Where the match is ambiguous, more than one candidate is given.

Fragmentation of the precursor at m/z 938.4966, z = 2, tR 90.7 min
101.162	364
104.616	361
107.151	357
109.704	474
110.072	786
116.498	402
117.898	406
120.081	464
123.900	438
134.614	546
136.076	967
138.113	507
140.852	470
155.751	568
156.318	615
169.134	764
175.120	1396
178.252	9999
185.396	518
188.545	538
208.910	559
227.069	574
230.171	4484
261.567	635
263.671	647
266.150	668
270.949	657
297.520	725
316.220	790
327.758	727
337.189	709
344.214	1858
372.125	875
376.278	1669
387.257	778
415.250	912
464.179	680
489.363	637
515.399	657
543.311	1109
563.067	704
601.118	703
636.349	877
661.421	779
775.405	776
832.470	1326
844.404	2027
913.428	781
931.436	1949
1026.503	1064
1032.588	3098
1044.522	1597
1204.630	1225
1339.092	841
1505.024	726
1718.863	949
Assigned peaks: 120.081 F immonium; 175.120 y1; 230.171 tag ion; 316.220 a1; 344.214 b1; 387.257 a2; 415.250 b2; 543.311 b3; 636.349 y6; 832.470 y8; 844.404 b6; 913.428 b7-H2O; 931.436 b7; 1026.503 b8-H2O; 1032.588 y10; 1044.522 b8; 1204.630 y12
Top hit: (tmt)-NAQEGDSLPVSAFVGR [almost certain]
Mods: a TMT 6/10/11-plex tag on the N-terminus
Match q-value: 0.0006
Protein: Pyruvate:ferredoxin oxidoreductase (Dhaf_0054, B8FY18)
Protein's organism: Desulfitobacterium hafniense
Observed mass: 1874.979 Da
Specificity: one end was not made by the enzyme
Residues whose order the peaks leave open: G5-D6, P9-V10, S11-G15

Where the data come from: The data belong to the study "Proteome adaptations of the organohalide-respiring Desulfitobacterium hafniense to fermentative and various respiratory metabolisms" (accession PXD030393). Material from Desulfitobacterium hafniense DCB-2 was analysed. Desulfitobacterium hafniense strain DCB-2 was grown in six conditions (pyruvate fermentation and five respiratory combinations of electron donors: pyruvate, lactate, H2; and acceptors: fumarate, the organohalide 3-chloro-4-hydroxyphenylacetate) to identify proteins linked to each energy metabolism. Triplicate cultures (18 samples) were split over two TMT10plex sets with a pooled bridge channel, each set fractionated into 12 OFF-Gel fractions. Sample conditions: strain: DCB-2; material: cells; extract: OFF-Gel peptide fraction; fraction: 02. For digestion, trypsin was used. Setup: Orbitrap Fusion Lumos, HCD.